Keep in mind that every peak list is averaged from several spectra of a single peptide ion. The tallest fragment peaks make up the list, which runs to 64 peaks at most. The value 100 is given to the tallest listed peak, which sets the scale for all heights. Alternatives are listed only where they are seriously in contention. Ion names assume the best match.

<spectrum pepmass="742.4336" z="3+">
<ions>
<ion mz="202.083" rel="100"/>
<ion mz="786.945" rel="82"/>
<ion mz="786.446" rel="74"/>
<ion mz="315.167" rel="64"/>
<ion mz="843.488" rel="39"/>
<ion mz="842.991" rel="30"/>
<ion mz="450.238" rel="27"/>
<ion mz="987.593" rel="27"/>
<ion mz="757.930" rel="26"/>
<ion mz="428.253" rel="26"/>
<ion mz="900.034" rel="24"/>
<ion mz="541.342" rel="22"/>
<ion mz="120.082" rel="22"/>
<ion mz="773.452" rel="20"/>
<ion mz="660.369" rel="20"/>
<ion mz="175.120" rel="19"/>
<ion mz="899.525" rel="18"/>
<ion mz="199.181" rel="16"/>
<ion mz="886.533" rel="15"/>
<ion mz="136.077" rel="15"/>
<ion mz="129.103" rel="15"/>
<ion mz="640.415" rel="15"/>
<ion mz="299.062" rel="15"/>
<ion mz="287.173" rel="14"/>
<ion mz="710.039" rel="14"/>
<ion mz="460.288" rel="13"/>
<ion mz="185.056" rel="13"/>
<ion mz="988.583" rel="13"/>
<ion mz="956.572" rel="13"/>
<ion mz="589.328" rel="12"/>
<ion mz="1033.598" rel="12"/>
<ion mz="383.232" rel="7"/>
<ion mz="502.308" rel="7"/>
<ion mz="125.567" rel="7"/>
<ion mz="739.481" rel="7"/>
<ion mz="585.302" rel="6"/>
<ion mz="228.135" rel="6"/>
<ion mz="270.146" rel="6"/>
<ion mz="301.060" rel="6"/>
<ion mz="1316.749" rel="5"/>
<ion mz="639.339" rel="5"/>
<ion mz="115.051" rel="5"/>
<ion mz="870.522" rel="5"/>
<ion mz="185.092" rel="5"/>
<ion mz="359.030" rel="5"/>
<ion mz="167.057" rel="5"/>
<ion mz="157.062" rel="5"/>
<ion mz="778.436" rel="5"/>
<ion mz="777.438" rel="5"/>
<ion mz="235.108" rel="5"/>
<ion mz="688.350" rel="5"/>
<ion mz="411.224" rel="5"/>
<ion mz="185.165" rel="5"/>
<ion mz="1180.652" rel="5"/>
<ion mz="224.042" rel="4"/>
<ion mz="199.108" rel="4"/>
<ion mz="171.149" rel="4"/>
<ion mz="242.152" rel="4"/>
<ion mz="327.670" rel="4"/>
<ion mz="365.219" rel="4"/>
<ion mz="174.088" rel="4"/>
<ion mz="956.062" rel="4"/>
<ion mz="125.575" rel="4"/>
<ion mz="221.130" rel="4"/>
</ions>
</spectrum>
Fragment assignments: 202.083 -> b2; 786.945 -> y16(2+) 13C; 786.446 -> y16(2+); 315.167 -> b3; 843.488 -> y17(2+) 13C; 842.991 -> y17(2+); 987.593 -> y9; 757.930 -> y15(2+); 428.253 -> b4; 900.034 -> y18(2+) 13C; 541.342 -> b5; 773.452 -> y7; 660.369 -> y6; 175.120 -> y1; 899.525 -> y18(2+); 886.533 -> y8; 287.173 -> a3; 460.288 -> y4; 185.056 -> b2-NH3; 988.583 -> y9 13C; 589.328 -> y5; 228.135 -> internal-NI; 1316.749 -> y13; 777.438 -> y16-H2O(2+); 411.224 -> b4-NH3; 199.108 -> internal-PT; 174.088 -> a2; 956.062 -> y19(2+)
Sequence: SNILLIGPTGSGKTLLAETLAR
Reliability: 99%
Chemical formula: C98H173N27O31 | Matched intensity: 70% | Backbone bonds with an ion: 14 of 21 | Protein match: ATP-dependent Clp protease ATP-binding subunit ClpX (clpX, P0A6H1) | Order not shown by the fragments: S1-N2, P8-T9, G10-K13, T19-A21

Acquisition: Sample: Escherichia coli. Fragmentation technique: HCD.